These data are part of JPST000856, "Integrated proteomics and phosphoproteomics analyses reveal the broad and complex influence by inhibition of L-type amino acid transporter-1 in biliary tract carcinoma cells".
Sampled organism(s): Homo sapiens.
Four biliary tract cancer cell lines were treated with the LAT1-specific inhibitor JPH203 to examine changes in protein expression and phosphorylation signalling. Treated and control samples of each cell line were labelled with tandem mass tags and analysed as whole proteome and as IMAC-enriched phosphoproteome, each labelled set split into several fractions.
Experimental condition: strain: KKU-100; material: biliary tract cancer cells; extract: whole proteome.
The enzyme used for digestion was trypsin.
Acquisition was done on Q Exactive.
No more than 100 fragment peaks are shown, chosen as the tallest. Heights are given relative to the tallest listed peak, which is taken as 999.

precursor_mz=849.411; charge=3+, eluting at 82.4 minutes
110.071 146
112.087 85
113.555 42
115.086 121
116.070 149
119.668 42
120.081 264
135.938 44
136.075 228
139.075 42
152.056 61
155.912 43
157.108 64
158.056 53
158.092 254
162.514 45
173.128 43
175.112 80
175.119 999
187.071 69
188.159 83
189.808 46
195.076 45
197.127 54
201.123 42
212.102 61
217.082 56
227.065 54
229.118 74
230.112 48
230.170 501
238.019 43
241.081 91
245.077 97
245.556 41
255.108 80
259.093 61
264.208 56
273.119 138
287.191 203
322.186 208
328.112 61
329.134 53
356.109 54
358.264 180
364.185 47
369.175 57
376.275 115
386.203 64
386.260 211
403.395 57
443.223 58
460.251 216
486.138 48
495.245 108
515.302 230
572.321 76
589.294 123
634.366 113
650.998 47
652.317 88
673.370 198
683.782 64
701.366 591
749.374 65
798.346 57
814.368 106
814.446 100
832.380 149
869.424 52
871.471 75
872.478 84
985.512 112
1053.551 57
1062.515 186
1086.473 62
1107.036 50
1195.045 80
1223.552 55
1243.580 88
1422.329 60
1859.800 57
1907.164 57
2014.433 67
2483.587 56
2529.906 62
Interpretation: [TMT6plex]-GVEGELGNEESLDRNEEGLDR (prob. 99%)
Mods: a TMT 6/10/11-plex tag on the N-terminus | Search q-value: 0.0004 | Taxon: Homo sapiens | Observed mass: 2545.211 Da | Order taken from the database: S11-R14, N15-E16, G18-D20
Annotated peaks: 175.119 y1 | 460.251 y4 | 589.294 y5 | 832.380 y7 | 652.317 y11²⁺ | 287.191 b1 | 386.260 b2 | 515.302 b3 | 572.321 b4 | 701.366 b5 | 814.446 b6 | 871.471 b7 | 985.512 b8 | 157.108 y1-H2O | 158.092 y1-NH3 | 273.119 y2-NH3 | 386.203 y3-NH3 | 443.223 y4-NH3 | 814.368 y7-H2O | 1086.473 y9-NH3 | 358.264 a2 | 673.370 a5 | 173.128 internal SL-CO | 187.071 internal EG | 201.123 internal SL | 217.082 internal ES | 229.118 internal VE | 241.081 internal EE-H2O | 259.093 internal EE | 112.087 imm(R-NH3) | 230.170 cleaved tag